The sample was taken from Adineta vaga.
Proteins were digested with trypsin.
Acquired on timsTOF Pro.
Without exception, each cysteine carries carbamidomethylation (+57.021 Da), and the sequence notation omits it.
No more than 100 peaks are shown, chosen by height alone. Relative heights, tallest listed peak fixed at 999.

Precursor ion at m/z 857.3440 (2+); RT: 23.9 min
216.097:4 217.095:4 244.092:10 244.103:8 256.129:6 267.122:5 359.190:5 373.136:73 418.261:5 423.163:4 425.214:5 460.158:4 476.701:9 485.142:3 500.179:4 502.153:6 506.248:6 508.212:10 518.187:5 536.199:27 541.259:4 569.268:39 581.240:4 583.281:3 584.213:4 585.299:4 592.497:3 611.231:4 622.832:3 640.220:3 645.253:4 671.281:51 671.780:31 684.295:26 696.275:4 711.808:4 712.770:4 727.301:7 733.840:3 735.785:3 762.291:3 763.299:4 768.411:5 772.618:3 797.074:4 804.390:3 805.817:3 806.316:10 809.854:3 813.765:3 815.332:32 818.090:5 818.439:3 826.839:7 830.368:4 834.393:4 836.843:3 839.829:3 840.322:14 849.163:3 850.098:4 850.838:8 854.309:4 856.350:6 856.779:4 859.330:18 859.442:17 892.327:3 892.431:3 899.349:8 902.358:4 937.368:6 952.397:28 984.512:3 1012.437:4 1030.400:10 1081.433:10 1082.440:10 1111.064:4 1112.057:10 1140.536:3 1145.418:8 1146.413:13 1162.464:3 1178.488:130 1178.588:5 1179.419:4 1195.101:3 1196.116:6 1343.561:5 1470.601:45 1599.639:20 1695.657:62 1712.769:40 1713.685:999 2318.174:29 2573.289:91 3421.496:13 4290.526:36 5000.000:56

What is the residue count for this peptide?
14 residues in total.

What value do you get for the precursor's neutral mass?
1712.673 Da; that is (m/z − 1.00728) times 2.

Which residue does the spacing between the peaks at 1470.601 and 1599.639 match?
The gap comes to 129.038. The residue that fits is glutamate (E), residue mass 129.043.

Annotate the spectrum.
425.214 y3 +YSR, 569.268 y5 +GS, 684.295 y6 +D, 815.332 y7 +M, 952.397 y8 +H, 476.701 y8++, 1081.433 y9 +E, 1178.488 y10 +P, 671.281 y11++ +Y, 1470.601 y12 +E, 1599.639 y13 +E, 244.092 b2 +NE, 373.136 b3 +E, 536.199 b4 +Y, 762.291 b6 +PE, 899.349 b7 +H, 1030.400 b8 +M, 1145.418 b9 +D, 581.240 y10-NH3++, 518.187 b4-H2O, 216.097 a2, 1713.685 precursor, 671.780 y11++ isotope, 1082.440 y9 isotope

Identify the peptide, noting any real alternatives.
NEEYPEHMDGSYSR
Certainty: 99%